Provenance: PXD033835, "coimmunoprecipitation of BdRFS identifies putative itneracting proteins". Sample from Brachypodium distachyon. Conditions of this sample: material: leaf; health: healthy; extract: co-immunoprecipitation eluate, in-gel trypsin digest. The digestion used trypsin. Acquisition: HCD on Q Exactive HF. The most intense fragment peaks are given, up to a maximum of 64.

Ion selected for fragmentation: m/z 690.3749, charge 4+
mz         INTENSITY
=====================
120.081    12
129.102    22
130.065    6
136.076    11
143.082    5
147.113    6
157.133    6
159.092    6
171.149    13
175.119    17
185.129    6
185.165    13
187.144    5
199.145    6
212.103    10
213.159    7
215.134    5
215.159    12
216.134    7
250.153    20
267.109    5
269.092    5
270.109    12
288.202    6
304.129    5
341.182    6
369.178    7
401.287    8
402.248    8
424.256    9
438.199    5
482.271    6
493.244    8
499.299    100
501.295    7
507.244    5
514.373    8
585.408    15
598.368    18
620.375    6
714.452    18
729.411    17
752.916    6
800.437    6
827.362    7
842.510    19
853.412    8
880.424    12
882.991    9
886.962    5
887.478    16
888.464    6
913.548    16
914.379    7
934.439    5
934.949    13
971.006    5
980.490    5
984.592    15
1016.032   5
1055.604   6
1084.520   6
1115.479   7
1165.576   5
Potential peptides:
1. VLENVHIAANKNTVPGDVSAMVPGGIR 0.90
Molecular formula: C119H200N36O37S | Monoisotopic mass: 2757.4596 Da | Explained intensity: 41% | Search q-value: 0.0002 | Precursor neutral mass: 2757.470 Da | Residues whose order the peaks leave open: V1-L2, E3-D17
Interpreted peaks: 499.299 (y5), 250.153 (y5 2+), 598.368 (y6), 175.119 (y1), 729.411 (y7), 887.478 (y9), 185.165 (a2), 270.109 (PGD internal), 212.103 (PGG internal), 402.248 (y4), 213.159 (b2), 369.178 (VPGD internal), 800.437 (y8), 288.202 (y2), 482.271 (y5-NH3), 886.962 (b17 2+), 971.006 (b19-H2O 2+)